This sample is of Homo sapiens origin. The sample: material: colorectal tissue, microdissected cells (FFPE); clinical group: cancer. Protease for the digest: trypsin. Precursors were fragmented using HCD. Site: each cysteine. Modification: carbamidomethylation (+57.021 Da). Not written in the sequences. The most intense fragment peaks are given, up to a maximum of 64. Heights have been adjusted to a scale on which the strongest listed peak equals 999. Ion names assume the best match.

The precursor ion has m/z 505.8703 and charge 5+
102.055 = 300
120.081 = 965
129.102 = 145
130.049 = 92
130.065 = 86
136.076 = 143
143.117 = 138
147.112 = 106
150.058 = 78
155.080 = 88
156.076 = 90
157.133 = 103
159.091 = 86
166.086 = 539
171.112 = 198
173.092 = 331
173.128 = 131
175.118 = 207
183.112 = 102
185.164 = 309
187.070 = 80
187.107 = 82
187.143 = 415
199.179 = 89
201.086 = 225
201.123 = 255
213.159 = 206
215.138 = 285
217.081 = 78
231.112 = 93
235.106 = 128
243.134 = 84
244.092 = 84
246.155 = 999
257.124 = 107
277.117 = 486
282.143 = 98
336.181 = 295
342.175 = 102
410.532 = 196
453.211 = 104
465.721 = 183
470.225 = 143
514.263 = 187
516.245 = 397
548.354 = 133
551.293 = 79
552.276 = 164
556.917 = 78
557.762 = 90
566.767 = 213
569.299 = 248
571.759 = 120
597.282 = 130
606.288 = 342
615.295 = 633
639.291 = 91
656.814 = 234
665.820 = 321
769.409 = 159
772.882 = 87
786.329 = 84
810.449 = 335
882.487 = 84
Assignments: 175.118 [y1 +R], 246.155 [y2 +A], 336.181 [y6^2], 465.721 [y9^2 +GSD], 516.245 [y10^2 +T], 566.767 [y11^2 +T], 615.295 [y12^2 +P], 410.532 [y12^3], 665.820 [y13^2 +T], 772.882 [y15^2 +TI], 213.159 [b2 +VL], 769.409 [b8], 882.487 [b9 +L], 557.762 [y11-18^2], 606.288 [y12-18^2], 656.814 [y13-18^2], 185.164 [a2], 244.092 [GEG internal], 102.055 [Imm-E]
Proposed peptide: VLLEAGEGLVTITPTTGSDGRPDAR
Reliability: 0.99
Other contenders: n/a
Mods: none
Chemical formula: C107H181N31O39
Error: +0.7 ppm
Share of listed intensity explained: 40%
Backbone bonds with an ion: 12 of 24
Source protein: Dipeptidyl peptidase 3 (DPP3, Q9NY33)
Protein's organism: Homo sapiens
Precursor neutral mass: 2524.315 Da
Residues the ladder does not order: V1-L2, L3-G8, T11-I12, G17-D19, G20-D23